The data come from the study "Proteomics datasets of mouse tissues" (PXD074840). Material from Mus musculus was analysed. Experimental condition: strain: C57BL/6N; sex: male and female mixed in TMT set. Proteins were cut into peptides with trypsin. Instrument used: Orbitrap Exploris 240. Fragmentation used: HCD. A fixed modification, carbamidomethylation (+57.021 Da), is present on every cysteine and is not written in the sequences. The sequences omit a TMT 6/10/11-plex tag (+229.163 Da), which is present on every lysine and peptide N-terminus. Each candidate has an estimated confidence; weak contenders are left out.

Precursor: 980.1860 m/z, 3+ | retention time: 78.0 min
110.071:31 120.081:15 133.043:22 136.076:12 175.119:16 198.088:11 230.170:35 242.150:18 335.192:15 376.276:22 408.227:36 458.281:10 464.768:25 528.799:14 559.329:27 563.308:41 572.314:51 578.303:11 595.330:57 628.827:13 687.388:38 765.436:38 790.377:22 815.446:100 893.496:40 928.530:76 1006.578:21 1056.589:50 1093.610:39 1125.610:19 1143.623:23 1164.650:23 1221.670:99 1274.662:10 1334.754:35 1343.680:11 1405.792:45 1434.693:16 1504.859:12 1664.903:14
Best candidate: DITQQLQSMCVALGASIQGLPSHVR [confident, 99%]
Modified residues: only the fixed ones; Elemental formula: C122[13C]4H213N36[15N]O39S2; Precursor mass error: -0.2 ppm; Matched intensity: 76%; Cleavages seen: 19 of 24; From protein: Perilipin-3 (Plin3, Q9DBG5); Organism: Mus musculus; Order not fixed by the main ion series: D1-I2, G19-L20, P21-V24
Ions assigned:
815.446	b5
1221.670	y12
928.530	b6
595.330	y5
1056.589	b7
1405.792	y14
893.496	y8
1093.610	y10
687.388	b4
765.436	y7
230.170	tag ion
1334.754	y13
110.071	imm. H
559.329	b3
1143.623	b8
1164.650	y11
133.043	imm. C(cam)
1006.578	y9
1125.610	b8-H2O
242.150	internal-QL
175.119	y1
1434.693	b10
1664.903	y16
1504.859	y15
578.303	y5-NH3
458.281	b2
1274.662	b9